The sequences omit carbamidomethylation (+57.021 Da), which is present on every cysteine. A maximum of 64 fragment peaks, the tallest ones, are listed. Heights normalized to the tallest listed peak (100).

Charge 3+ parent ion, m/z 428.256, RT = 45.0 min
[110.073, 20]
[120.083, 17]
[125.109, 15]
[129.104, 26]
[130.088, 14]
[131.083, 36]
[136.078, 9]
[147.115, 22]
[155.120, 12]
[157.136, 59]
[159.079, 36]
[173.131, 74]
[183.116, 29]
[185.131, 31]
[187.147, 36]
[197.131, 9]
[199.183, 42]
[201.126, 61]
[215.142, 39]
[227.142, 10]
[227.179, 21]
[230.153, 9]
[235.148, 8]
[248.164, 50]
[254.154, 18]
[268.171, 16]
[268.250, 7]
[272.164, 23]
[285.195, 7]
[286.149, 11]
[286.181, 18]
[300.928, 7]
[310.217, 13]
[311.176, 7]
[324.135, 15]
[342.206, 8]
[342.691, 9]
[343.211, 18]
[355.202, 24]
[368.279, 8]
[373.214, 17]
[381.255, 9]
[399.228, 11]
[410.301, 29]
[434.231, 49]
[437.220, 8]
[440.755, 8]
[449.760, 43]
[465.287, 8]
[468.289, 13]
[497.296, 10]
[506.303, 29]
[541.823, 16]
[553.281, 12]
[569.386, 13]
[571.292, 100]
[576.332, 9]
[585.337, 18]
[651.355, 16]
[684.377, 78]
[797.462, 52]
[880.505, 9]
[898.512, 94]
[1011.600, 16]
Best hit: LSALTLIHGETK, probability 99%
Modifications: none
Matched intensity: 84%
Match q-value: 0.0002
Precursor neutral mass: 1281.746 Da
Residues the ladder does not order: G9-E10
Peak annotations: imm. H 110.073; y1-H2O 129.104; y1-NH3 130.088; internal-SA-CO 131.083; y1 147.115; internal-AL-CO 157.136; internal-SA 159.079; a2 173.131; b2-H2O 183.116; internal-AL 185.131; internal-LT-CO 187.147; internal-LT-H2O 197.131; internal-LI-CO 199.183; b2 201.126; internal-LT 215.142; internal-LI 227.179; y2-H2O 230.153; y2 248.164; b3-H2O 254.154; internal-ALT-H2O 268.171; b3 272.164; y5++ 286.149; internal-ALT 286.181; internal-HGE 324.135; y6++ 342.691; internal-SALT 373.214; y4 434.231; internal-IHGE 437.220; y8-H2O++ 440.755; y8++ 449.760; internal-TLIH 465.287; b5-H2O 468.289; y9-H2O++ 497.296; y9++ 506.303; y10++ 541.823; y5-H2O 553.281; y5 571.292; y11-H2O++ 576.332; y11++ 585.337; y6 684.377; y7 797.462; y8-H2O 880.505; y8 898.512; y9 1011.600

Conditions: Recorded for this sample: material: bacterial cells; medium: meat simulation medium; time: exponential growth phase. Proteins were cut into peptides with trypsin. MS instrument: Q Exactive HF-X | fragmentation: HCD.